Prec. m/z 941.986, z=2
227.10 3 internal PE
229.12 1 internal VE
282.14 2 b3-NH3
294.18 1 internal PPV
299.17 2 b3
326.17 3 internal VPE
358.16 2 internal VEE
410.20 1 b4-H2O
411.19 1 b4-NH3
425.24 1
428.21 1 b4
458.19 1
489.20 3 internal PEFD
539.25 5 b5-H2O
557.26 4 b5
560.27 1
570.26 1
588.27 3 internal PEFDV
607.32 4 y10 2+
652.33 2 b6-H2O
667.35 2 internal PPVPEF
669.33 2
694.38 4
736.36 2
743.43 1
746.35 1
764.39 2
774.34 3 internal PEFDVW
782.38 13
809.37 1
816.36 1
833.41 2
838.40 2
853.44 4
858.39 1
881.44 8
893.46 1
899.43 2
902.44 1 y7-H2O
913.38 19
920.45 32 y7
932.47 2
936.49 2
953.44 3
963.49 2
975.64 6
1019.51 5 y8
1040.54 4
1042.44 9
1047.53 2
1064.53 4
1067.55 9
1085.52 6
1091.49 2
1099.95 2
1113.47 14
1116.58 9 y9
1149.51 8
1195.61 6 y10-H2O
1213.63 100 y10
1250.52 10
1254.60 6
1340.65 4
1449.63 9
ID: QAVEELPPVPEFDVWK 90%
Mods: none
Formula: C89H131N19O26
Theoretical neutral mass: 1881.9513 Da
Intensity explained: 52%
Bond coverage: 7 of 15
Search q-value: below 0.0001
From protein: Uncharacterized protein (BN1205_039140, B9QKS9)
Residues: 200-215
Taxon: Toxoplasma gondii
Precursor neutral mass: 1881.957 Da
Order taken from the database: Q1-V3, P10-K16

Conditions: The study's record names Homo sapiens and Toxoplasma gondii RH. Recorded for this sample: strain: RH AP2XII-1 mAID / AP2XI-2 mAID; material: infected human foreskin fibroblast cells; genotype: AP2XII-1 and AP2XI-2 conditional double knockdown (auxin-inducible degron); treatment: indole-3-acetic acid (AP2 depletion); time: 48 h; medium: DMEM with 10% fetal bovine serum. Digest: trypsin. Spectrometer: Q Exactive HF.